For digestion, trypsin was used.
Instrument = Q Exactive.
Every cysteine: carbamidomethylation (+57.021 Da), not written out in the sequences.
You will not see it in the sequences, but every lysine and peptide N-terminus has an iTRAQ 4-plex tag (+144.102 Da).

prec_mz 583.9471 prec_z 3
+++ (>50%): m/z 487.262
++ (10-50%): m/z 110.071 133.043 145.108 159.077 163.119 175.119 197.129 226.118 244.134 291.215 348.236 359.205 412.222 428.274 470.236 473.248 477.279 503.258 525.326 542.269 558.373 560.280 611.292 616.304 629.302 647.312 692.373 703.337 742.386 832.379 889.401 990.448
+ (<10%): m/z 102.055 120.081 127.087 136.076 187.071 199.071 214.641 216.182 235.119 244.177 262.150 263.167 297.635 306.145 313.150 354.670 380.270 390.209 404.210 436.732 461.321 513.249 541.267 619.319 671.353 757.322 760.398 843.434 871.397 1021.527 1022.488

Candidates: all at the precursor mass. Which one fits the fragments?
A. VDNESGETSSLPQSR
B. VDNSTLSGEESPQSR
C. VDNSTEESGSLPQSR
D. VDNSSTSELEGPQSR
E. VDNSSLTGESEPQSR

Option E, VDNSSLTGESEPQSR.

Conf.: secure
Peaks accounted for: 102.06 imm E, 145.11 cleaved tag, 159.08 int(TG), 175.12 y1, 187.07 int(GE), 216.18 a1, 226.12 int(PQ), 244.13 y4²⁺, 244.18 b1, 262.15 y2, 313.15 int(PQS), 359.21 b2, 390.21 y3, 470.24 y4-NH3, 473.25 b3, 487.26 y4, 542.27 b4-H2O, 560.28 b4, 616.30 y5, 619.32 a5, 629.30 b5-H2O, 647.31 b5, 703.34 y6, 742.39 b6-H2O, 760.40 b6, 832.38 y7, 843.43 b7-H2O, 871.40 y8-H2O, 889.40 y8, 990.45 y9